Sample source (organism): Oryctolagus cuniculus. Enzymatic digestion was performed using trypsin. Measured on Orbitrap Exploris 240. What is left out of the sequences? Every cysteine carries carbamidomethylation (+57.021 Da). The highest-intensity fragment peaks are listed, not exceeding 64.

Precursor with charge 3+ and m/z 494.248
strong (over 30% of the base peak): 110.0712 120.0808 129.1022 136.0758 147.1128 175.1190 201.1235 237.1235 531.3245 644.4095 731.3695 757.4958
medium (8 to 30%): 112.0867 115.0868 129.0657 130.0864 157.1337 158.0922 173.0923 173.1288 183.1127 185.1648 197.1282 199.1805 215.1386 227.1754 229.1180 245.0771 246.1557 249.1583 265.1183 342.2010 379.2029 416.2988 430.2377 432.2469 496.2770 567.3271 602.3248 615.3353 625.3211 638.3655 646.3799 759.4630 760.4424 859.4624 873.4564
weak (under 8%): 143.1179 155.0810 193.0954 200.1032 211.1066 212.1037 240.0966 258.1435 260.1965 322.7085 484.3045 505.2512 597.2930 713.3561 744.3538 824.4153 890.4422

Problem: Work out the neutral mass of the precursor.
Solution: With 1.00728 as the proton mass, (m/z − 1.00728) × 3 = 1479.722 Da.

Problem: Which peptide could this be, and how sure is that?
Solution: TYEDIKENLEAR - almost certain, 99%

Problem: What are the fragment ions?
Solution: immonium Y = 136.0758, a_2+ = 237.1235, y_1+ = 175.1190, y_6+ = 731.3695, y_7+ = 859.4624, y_5+ = 602.3248, y_2+ = 246.1557, y_7++ = 430.2377, y_1-NH3+ = 158.0922, b_2+ = 265.1183, immonium R-NH3 = 112.0867, y_6-H2O+ = 713.3561
Likely co-fragmented peptide: EVLLDIKR, charge 2, m/z 493.31; its peaks: b_2+ = 229.1180, b_3+ = 342.2010, y_3+ = 416.2988, y_4+ = 531.3245, y_5+ = 644.4095, y_6+ = 757.4958